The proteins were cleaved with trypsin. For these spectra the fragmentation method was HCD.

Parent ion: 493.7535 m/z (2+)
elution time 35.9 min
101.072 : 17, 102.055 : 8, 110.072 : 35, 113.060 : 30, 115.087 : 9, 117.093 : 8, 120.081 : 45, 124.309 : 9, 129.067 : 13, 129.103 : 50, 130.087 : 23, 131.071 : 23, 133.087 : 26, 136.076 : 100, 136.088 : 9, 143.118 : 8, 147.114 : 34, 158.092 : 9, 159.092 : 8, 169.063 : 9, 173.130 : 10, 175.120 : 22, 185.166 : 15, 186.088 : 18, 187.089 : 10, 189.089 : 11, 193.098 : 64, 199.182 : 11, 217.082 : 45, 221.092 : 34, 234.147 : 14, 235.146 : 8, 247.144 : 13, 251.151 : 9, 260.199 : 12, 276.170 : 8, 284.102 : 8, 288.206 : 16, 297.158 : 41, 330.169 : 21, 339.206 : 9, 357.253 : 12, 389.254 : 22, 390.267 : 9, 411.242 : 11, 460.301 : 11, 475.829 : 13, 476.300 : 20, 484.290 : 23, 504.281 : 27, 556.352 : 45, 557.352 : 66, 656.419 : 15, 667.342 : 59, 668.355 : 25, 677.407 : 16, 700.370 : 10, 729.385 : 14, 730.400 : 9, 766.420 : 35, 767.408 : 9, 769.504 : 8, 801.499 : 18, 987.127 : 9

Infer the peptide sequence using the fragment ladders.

Precursor record: m/z 493.7535 | charge 2+ | neutral mass 985.492 Da.

y ladder, starting at 19.018 for water plus a proton, read from the C-terminus:
y1 175.120: +156.102 = R
y2 276.170: +101.050 = T
y3 389.254: +113.084 = L/I
y4 504.281: +115.027 = D
y5 667.342: +163.061 = Y
y6 766.420: +99.078 = V
From the final y ion to the full peptide (MH+): 220.08 = maybe G + Y; order not shown

Result: [220.08 Da]VYDLTR, incomplete where a mass is shown. Read L as L or I.

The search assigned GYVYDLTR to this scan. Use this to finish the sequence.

220.08: GY, 220.085 by calculation
Its calculated mass is 985.487 Da, and the precursor gives 985.492.

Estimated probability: 99%
Ions assigned: [(136.076, "immonium Y"), (193.098, "a(2)"), (667.342, "y(5)"), (766.420, "y(6)"), (221.092, "b(2)"), (504.281, "y(4)"), (175.120, "y(1)"), (389.254, "y(3)"), (330.169, "internal DLT"), (158.092, "y(1)-NH3"), (276.170, "y(2)")]